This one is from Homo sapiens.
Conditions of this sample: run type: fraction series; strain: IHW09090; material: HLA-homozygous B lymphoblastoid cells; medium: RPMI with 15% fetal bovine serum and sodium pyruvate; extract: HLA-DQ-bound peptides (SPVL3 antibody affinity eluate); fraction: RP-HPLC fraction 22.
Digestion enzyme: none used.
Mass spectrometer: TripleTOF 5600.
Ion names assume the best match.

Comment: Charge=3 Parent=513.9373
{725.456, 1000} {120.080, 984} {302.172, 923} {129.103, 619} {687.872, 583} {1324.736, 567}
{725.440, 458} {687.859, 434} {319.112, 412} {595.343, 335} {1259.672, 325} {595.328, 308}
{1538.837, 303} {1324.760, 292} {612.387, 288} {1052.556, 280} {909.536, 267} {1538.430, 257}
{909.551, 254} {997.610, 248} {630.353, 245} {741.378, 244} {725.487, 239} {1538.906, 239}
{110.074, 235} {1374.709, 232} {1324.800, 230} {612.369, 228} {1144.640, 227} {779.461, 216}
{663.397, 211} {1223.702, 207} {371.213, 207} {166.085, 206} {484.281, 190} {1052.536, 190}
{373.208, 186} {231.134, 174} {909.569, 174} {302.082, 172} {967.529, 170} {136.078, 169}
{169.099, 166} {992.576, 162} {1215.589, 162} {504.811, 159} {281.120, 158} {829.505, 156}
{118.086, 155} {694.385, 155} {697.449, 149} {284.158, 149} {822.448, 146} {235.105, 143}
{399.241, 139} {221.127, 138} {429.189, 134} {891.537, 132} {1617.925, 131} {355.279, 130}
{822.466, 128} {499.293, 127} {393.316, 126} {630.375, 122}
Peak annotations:
166.085	y1+ +F
399.241	b8++
997.610	b10+ +VT
499.293	b10++
1144.640	b11+ +F
1259.672	b12+ +D
630.353	b12++
1374.709	b13+ +D
687.859	b13++
120.080	b2-NH3++
779.461	b8-H2O+
Sequence: RVRGAVASVTFDDF [fairly high]
PTMs: none
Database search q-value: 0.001
Stretches of unproven order: R1-S8, V9-T10